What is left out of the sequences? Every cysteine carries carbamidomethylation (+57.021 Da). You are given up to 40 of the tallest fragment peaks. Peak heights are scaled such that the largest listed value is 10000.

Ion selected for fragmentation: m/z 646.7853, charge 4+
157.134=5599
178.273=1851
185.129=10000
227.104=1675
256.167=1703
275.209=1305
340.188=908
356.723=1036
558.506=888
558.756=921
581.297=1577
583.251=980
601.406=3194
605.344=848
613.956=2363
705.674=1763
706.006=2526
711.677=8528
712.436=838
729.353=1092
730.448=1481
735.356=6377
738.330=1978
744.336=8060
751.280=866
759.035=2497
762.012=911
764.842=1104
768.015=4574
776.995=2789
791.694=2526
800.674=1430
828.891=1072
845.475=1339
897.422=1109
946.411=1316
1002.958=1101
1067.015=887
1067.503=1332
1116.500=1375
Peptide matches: no confident match

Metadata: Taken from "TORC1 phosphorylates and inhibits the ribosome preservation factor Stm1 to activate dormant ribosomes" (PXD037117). Organisms in this study: Saccharomyces cerevisiae and Homo sapiens. The sample: extract: phosphopeptides (Fe(III)-IMAC enrichment). The peptides were measured on Orbitrap Fusion Lumos.